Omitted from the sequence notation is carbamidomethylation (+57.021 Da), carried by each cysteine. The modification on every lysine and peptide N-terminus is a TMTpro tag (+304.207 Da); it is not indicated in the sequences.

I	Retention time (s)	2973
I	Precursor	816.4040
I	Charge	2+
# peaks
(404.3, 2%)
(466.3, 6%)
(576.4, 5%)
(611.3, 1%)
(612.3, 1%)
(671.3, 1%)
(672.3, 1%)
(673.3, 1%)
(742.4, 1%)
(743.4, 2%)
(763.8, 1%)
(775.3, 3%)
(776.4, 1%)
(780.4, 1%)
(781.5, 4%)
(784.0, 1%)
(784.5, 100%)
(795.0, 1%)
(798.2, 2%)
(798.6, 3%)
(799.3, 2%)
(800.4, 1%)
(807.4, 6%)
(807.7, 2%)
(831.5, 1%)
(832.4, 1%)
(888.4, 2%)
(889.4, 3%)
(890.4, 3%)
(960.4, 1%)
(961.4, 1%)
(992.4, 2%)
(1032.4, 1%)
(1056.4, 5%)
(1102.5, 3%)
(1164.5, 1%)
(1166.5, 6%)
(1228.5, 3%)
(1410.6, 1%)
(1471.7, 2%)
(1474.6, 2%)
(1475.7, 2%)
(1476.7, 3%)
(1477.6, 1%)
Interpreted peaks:
- 466.3: y4
- 576.4: b3
- 1056.4: y10
- 1166.5: b9
- 1228.5: y12
Rank 1: VGDTM(+15.99)VAGDAYGR
How sure: 90%
Elemental formula: C62[13C]7H111N17[15N]2O24S
Error: -0.7 ppm
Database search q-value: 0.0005
From protein: Translation initiation factor IF-2 (infB, A0A291QGN2)
Order not fixed by the main ion series: G2-D3, T4-D9, A10-R13

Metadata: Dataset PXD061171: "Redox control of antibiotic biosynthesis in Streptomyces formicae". Derived from Streptomyces formicae. Conditions of this sample: material: whole-cell biomass; medium: SFM agar; time: 5 days growth. Digestion: trypsin. The instrument in this experiment was Orbitrap Eclipse; ions were fragmented by CID. MS2 resolution: low (0.5 m/z tolerance).